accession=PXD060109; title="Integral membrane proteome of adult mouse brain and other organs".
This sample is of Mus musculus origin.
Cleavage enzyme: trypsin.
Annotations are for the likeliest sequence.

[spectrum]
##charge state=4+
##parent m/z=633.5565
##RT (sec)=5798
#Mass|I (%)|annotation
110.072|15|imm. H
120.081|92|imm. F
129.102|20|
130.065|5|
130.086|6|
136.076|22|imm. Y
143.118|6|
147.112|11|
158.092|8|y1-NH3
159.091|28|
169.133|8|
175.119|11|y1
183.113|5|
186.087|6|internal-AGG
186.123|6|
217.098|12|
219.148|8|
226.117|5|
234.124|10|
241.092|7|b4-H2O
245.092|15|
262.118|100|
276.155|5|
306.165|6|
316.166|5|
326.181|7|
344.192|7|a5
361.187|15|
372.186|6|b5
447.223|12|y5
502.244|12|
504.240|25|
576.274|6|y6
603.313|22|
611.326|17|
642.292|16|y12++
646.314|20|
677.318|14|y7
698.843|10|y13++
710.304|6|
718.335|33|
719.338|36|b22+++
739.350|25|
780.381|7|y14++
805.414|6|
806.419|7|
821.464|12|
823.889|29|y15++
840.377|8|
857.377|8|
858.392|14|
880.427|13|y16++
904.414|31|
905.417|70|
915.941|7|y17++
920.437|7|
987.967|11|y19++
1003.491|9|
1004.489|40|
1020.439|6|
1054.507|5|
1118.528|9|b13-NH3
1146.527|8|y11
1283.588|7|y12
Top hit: GGSGLNAGSALSYIHANHFTEAGGSR, 99%
PTMs: none; Calculated mass: 2530.1949 Da; Precursor error: +0.8 ppm; Intensity explained: 35%; From protein: Collagen alpha-3(VI) chain (Col6a3, E9PWQ3)
Likely also present: FNVWDVGGQDK/2 at m/z 632.80, with y1 147.112, b2 262.118, b3 361.187, y5 504.240, y6 603.313, y7 718.335, y8 904.414